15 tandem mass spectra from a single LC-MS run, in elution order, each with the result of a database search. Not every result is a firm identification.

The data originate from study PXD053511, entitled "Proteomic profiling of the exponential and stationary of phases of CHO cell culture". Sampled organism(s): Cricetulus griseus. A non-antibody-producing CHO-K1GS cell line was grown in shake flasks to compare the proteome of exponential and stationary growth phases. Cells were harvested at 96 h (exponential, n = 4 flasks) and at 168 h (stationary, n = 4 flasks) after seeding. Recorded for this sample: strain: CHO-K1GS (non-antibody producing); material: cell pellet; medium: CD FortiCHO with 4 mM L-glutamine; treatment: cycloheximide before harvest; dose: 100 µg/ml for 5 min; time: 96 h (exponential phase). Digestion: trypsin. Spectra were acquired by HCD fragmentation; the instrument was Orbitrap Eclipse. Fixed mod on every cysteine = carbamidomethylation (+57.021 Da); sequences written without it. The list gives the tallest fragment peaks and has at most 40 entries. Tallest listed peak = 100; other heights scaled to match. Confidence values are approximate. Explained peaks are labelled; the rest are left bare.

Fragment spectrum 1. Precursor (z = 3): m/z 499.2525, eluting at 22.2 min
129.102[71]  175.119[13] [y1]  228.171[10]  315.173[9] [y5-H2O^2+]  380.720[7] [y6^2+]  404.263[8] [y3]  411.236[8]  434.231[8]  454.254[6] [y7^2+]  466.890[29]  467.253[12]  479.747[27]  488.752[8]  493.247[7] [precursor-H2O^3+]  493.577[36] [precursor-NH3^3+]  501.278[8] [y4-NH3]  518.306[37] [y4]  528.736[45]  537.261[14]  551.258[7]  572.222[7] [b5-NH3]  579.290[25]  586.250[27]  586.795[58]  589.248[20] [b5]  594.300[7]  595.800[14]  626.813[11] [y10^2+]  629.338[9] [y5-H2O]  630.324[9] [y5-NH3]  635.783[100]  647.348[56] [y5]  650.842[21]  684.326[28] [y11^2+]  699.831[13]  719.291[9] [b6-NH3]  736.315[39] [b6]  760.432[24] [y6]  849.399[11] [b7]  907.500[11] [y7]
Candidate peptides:
- KDSEEFLENTKR 99%
Mods: none
Formula: C63H102N18O24
Error: +2.8 ppm
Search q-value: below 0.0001

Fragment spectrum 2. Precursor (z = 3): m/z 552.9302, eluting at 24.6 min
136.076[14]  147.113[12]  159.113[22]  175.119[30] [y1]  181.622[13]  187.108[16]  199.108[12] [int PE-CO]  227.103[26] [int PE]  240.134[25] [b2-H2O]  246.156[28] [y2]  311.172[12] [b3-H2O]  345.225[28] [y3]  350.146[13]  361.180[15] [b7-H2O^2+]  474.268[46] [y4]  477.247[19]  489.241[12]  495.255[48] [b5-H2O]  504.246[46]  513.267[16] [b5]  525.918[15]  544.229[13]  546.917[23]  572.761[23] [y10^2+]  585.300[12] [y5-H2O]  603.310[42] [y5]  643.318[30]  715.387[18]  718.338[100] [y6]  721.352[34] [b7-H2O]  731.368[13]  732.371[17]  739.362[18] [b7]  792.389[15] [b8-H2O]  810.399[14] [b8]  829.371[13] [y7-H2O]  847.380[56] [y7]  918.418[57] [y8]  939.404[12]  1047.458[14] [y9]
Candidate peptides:
- EKAPSPEAEDEEVAR 99%
Mods: none
Formula: C68H109N19O29
Error: +3.0 ppm
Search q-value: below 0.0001

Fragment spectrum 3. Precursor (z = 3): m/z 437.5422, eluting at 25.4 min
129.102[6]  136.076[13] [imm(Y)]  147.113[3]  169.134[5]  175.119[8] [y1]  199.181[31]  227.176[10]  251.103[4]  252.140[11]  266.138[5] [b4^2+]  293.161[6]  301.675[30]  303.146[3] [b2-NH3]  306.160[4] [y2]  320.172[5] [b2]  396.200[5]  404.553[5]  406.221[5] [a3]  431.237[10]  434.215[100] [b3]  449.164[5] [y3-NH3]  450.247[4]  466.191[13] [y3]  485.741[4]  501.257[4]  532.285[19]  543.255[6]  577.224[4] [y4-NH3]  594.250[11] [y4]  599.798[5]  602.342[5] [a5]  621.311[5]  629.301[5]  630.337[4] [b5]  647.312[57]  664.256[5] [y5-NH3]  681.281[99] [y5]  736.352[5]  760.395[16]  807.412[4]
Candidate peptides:
- YRNPVSQCMR 99%
Mods: only the fixed ones
Formula: C53H87N19O16S2
Error: +2.1 ppm
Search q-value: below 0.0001

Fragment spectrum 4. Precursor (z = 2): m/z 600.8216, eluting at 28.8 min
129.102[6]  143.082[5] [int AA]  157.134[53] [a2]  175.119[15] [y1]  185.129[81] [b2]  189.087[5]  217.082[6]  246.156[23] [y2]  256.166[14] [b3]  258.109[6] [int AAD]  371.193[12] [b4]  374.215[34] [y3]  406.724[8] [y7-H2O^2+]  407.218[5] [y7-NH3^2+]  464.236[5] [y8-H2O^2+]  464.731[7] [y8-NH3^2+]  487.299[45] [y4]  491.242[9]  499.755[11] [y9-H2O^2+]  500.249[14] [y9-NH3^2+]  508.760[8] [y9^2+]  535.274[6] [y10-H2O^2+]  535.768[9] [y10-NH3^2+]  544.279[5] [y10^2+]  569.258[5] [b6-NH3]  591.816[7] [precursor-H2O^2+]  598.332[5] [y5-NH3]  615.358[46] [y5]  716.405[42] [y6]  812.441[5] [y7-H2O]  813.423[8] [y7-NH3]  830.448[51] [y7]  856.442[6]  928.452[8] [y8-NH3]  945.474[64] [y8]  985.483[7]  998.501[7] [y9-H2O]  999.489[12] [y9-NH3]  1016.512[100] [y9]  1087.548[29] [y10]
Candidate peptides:
- LAADNTQLQAR 99%
Mods: none
Formula: C49H85N17O18
Error: +2.3 ppm
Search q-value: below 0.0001

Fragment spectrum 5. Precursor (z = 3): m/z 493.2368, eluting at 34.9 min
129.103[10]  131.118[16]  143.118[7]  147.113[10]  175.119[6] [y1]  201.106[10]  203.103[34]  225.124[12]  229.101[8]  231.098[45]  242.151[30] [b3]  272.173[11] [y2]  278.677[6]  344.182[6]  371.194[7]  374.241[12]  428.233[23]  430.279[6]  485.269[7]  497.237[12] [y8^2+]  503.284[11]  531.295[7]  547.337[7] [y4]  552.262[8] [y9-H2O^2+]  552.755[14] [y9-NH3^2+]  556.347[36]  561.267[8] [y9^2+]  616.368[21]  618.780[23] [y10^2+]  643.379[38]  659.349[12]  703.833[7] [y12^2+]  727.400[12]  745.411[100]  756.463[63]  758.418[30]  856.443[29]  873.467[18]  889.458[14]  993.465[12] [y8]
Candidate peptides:
- AGLDQSDEDFKPR 99%
Mods: none
Formula: C62H96N18O24
Error: +2.8 ppm
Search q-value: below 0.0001

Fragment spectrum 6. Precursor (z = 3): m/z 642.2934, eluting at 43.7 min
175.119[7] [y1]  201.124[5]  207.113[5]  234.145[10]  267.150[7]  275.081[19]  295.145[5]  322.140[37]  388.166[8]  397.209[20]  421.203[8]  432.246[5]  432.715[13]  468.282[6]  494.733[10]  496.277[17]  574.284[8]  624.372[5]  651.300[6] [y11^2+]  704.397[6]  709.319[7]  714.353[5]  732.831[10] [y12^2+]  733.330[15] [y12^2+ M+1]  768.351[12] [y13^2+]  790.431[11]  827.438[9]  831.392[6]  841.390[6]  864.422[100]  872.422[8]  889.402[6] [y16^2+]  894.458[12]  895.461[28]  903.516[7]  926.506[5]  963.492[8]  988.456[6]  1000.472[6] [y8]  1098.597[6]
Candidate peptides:
- FGGQAYSDVEHTAVQCR 90%
Mods: only the fixed ones
Formula: C81H121N25O28S
Error: +2.6 ppm
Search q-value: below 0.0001

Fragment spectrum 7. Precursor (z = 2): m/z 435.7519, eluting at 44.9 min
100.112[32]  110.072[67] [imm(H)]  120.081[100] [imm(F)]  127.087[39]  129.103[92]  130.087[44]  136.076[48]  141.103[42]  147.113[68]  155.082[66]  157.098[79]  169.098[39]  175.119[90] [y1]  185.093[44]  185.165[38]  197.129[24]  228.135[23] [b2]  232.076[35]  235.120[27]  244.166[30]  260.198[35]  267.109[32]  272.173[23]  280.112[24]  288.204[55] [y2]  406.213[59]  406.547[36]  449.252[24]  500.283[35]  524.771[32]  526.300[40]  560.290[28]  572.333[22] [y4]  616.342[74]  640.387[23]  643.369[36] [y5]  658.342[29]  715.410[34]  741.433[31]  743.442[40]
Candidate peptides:
- VQAFHLR 70%
- LVEEGVPK 10%

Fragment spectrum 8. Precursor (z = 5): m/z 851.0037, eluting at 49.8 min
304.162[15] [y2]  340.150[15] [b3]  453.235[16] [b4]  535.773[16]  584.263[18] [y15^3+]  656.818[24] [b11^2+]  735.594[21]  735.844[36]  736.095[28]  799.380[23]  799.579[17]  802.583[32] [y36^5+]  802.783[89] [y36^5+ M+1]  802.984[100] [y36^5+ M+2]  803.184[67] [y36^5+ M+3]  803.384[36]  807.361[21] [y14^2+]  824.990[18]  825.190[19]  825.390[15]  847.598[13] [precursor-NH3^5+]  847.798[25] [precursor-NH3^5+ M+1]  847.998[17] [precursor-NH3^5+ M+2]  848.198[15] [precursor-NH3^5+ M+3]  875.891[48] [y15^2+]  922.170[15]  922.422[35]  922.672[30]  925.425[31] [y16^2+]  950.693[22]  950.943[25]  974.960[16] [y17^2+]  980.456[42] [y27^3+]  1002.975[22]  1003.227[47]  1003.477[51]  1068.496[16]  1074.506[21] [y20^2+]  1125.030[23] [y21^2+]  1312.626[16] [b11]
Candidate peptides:
- (ac)-AEPLLSEHQHQPQTSNYTGAAVVHEEQNSDRPPGAEER 90%
Mods: acetylation on the N-terminus
Formula: C178H272N56O66
Error: +4.0 ppm
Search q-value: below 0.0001

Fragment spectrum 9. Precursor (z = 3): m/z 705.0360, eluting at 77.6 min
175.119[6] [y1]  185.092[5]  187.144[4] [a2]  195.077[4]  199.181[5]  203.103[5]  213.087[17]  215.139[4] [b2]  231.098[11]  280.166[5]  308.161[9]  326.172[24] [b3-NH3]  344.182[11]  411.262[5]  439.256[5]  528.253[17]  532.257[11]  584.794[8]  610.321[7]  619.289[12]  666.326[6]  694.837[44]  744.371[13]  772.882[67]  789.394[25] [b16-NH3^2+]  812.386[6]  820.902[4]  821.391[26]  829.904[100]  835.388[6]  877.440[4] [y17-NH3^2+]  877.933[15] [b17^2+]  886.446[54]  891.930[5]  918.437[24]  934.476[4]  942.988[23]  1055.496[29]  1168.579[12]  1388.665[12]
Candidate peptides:
- ITQEVLGAHDGGVFGLCALR 45%
- AEEELGELEAKLNENLRR 5%
Likely interfering peptide: ETLLNGVGYLHEGLSPMER (3+, m/z 705.69): b2 231.098, b3 344.182, y4 532.257, y5 619.289, y8 918.437, y9 1055.496, y10 1168.579, y12 1388.665

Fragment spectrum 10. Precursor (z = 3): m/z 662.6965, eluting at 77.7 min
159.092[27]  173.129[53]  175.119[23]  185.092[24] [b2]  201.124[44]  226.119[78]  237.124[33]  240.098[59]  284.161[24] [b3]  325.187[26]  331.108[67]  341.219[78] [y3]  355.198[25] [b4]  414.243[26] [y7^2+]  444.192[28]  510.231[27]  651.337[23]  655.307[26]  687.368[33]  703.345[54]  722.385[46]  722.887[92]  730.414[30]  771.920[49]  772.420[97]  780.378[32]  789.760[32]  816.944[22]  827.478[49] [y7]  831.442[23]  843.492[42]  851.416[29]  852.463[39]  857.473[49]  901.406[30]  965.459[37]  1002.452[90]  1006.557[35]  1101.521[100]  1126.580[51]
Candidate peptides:
- SPVASIVYDLNPNFKPPK 90%
Mods: none
Formula: C93H144N22O26
Error: +2.7 ppm
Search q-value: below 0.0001

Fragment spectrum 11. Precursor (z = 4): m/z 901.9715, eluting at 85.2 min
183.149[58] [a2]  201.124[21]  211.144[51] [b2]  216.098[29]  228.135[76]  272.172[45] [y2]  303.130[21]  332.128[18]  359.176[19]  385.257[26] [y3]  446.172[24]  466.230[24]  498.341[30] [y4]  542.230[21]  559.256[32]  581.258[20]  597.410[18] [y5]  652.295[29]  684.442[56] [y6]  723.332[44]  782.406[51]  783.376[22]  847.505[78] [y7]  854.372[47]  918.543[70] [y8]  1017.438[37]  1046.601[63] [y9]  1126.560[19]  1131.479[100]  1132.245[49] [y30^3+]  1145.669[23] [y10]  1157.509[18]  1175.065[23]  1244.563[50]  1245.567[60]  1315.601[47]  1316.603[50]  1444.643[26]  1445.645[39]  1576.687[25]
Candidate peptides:
- LPPTAGLEDLQIHSQKEEEQSEVQAYSVLLPR 90%
Mods: none
Formula: C158H254N42O54
Error: +4.1 ppm
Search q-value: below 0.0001
Likely interfering peptide: LNMEAINYMAADGDFK (2+, m/z 901.91): b2 228.135, b3 359.176, y4 466.230, b5 559.256, y5 581.258, y6 652.295, y7 723.332, y8 854.372, y9 1017.438, y10 1131.479, y11 1244.563, y12 1315.601, y13 1444.643

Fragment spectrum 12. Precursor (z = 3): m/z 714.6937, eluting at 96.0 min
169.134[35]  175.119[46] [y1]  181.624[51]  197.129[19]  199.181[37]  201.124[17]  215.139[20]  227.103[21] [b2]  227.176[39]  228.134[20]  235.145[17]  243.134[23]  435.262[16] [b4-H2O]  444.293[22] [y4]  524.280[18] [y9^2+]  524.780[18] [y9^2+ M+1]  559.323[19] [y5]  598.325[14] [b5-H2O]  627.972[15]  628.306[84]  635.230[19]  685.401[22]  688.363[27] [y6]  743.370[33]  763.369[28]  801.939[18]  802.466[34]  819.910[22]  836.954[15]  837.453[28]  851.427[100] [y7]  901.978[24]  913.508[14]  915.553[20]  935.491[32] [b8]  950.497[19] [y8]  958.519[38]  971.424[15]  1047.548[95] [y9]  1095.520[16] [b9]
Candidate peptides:
- EPLLYYGVCPVYEDGLVR 99%
Mods: only the fixed ones
Formula: C99H148N22O29S
Error: +4.2 ppm
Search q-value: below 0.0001

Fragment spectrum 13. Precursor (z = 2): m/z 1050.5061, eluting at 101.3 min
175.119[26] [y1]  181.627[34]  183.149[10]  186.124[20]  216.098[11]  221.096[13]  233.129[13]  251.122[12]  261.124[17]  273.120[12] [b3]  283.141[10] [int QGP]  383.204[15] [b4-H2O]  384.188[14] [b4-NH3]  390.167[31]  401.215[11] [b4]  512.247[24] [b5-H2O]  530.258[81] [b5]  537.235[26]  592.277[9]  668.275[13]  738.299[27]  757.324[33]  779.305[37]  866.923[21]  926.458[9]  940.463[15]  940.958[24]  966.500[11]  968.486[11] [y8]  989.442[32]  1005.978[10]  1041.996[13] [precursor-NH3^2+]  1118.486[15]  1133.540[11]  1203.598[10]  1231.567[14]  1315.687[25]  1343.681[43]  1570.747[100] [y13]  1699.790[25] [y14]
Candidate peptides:
- SANKEESEKERPEEQGPR 90%
Mods: none
Formula: C84H138N28O35
Error: +4.6 ppm
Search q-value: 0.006

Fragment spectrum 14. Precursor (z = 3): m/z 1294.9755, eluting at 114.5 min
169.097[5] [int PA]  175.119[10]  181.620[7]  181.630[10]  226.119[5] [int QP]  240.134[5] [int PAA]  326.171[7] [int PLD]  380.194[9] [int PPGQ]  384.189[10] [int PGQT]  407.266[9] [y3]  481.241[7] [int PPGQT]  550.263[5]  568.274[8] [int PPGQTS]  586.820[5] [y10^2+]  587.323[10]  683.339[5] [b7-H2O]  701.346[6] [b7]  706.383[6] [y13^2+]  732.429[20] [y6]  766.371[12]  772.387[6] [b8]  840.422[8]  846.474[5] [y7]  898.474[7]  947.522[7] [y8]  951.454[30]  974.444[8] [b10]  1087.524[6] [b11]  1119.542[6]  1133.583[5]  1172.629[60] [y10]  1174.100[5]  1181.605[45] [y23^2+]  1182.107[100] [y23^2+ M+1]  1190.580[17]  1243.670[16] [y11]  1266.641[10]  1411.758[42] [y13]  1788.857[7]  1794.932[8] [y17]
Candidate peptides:
- SSANDLLASDIFASEPPGQTSPTGQPAAPQTNPLDLFK 90%
Mods: none
Formula: C170H264N44O60
Error: +2.2 ppm
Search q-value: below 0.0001

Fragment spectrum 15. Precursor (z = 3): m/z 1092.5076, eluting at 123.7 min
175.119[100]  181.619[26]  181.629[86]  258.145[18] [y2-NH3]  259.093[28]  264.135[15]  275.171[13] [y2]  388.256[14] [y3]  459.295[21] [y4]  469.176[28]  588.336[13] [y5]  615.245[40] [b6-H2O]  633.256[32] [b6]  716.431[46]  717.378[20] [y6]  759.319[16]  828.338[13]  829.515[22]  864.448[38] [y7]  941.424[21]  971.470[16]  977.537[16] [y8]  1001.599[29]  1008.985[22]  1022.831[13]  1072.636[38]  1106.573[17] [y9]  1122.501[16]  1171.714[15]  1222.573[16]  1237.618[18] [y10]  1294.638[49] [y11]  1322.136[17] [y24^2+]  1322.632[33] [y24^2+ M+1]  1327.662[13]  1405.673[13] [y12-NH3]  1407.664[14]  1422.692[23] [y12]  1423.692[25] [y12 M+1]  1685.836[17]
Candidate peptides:
- GMEESVPTTDGSAESLYVQGMELFEEALQK 90%
Mods: none
Formula: C140H219N33O53S2
Error: +3.4 ppm
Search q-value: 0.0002